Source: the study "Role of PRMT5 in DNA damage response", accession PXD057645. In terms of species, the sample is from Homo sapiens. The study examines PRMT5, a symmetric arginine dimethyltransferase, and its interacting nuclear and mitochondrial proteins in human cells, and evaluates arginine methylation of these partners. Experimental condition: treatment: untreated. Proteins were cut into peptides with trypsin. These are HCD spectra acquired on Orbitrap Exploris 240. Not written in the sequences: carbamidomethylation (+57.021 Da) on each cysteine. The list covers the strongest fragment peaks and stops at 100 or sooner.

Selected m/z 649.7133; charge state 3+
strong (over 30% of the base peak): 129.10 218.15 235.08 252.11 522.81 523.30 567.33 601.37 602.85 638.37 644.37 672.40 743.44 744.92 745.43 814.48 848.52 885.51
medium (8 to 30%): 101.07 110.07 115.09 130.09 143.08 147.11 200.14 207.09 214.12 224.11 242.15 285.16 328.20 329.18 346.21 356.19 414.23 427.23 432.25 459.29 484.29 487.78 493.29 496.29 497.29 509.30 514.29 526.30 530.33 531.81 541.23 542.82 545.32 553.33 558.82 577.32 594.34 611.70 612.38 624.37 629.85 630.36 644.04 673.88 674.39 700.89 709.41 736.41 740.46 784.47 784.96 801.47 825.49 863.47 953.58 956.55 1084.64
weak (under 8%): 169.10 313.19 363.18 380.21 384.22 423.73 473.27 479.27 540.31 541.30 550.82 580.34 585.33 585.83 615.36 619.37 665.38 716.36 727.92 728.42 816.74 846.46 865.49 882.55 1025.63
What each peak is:
147.11: y1
218.15: y2
346.21: y3
459.29: y4
530.33: y5
601.37: y6
672.40: y7
743.44: y8
814.48: y9
885.51: y10
956.55: y11
1084.64: y12
542.82: y12(2+)
784.47: y16(2+)
848.52: y17(2+)
611.70: y18(3+)
252.11: b2
380.21: b3
493.29: b4
863.47: b7
432.25: b7(2+)
496.29: b8(2+)
531.81: b9(2+)
567.33: b10(2+)
602.85: b11(2+)
638.37: b12(2+)
673.88: b13(2+)
709.41: b14(2+)
744.92: b15(2+)
801.47: b16(2+)
865.49: b17(2+)
129.10: y1-H2O
130.09: y1-NH3
200.14: y2-H2O
328.20: y3-H2O
329.18: y3-NH3
235.08: b2-NH3
363.18: b3-NH3
846.46: b7-NH3
423.73: b7-NH3(2+)
487.78: b8-NH3(2+)
522.81: b9-H2O(2+)
523.30: b9-NH3(2+)
558.82: b10-NH3(2+)
594.34: b11-NH3(2+)
629.85: b12-NH3(2+)
665.38: b13-NH3(2+)
700.89: b14-NH3(2+)
736.41: b15-NH3(2+)
224.11: a2
644.04: p-NH3(3+)
115.09: internal AA-CO
143.08: internal AA
214.12: internal AAA
242.15: internal LQ
285.16: internal AAAA
313.19: internal ALQ
384.22: internal AALQ
414.23: internal VDKA
484.29: internal LRVD
101.07: Imm-Q
110.07: Imm-H
630.36: b12-NH3(2+) 13C
644.37: p-NH3(3+) 13C
674.39: b13(2+) 13C
784.96: y16(2+) 13C
Candidate peptides:
#1 NHKLRVDKAAAAAAALQAK	0.99
Modifications: none | Elemental formula: C84H147N29O24 | Theoretical neutral mass: 1946.1174 Da | Precursor mass error: +0.4 ppm | Cleavages seen: 16 of 18 | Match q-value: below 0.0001 | Neutral mass: 1946.118 Da